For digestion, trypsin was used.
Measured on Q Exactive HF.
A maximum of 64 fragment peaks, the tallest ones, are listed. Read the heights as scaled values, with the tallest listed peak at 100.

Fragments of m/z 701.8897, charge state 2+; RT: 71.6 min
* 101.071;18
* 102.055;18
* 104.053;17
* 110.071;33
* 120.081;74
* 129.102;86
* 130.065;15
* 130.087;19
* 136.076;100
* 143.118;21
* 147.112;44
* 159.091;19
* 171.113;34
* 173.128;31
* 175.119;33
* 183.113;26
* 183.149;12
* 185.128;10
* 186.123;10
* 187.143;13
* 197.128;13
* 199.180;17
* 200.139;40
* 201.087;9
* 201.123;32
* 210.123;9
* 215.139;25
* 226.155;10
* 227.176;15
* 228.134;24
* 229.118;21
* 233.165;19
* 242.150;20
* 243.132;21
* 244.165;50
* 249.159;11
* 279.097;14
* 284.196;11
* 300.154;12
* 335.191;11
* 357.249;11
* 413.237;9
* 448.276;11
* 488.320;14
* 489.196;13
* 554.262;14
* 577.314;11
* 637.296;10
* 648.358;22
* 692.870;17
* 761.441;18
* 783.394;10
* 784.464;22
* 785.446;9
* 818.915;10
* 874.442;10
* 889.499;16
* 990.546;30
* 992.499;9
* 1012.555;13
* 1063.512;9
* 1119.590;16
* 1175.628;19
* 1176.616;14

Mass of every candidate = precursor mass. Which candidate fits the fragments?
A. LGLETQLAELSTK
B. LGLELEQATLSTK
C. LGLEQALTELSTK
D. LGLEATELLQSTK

A

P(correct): 90%
Annotation:
| m/z | ion |
|---|---|
| 101.071 | immonium Q |
| 102.055 | immonium E |
| 129.102 | y1-H2O |
| 130.087 | y1-NH3 |
| 143.118 | a2 |
| 147.112 | y1 |
| 171.113 | b2 |
| 284.196 | b3 |
| 300.154 | int GLE |
| 335.191 | y3 |
| 413.237 | b4 |
| 448.276 | y4 |
| 577.314 | y5 |
| 648.358 | y6 |
| 761.441 | y7 |
| 889.499 | y8 |
| 990.546 | y9 |
| 1119.590 | y10 |